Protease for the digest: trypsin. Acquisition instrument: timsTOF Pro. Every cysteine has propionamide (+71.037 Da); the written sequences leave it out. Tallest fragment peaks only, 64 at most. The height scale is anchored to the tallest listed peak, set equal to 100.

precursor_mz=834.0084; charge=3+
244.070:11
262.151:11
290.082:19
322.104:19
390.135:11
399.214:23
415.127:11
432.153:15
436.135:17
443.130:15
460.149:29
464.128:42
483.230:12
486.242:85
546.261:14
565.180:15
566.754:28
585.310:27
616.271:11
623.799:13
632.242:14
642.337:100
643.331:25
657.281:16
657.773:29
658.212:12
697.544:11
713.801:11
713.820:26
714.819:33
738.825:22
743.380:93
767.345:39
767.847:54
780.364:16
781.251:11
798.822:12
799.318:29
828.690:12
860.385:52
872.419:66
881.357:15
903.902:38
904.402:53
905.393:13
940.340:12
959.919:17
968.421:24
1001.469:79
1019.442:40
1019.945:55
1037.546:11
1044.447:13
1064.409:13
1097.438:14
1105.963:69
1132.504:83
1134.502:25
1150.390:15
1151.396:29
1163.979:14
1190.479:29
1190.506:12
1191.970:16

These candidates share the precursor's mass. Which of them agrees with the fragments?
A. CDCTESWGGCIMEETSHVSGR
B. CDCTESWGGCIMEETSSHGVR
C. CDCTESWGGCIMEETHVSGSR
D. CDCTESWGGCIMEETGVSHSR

It is D, CDCTESWGGCIMEETGVSHSR.

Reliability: confident
Peak identities:
* 262.151 = y2
* 290.082 = b2
* 390.135 = internal MEE
* 399.214 = y3
* 436.135 = a3
* 464.128 = b3
* 486.242 = y4
* 565.180 = b4
* 566.754 = y10^2
* 585.310 = y5
* 642.337 = y6
* 738.825 = y13^2
* 743.380 = y7
* 767.345 = y14^2
* 767.847 = y14^2 iso1
* 781.251 = b6
* 860.385 = y15^2
* 872.419 = y8
* 903.902 = y16^2
* 904.402 = y16^2 iso1
* 959.919 = y17-NH3^2
* 968.421 = y17^2
* 1001.469 = y9
* 1097.438 = y19-NH3^2
* 1105.963 = y19^2
* 1132.504 = y10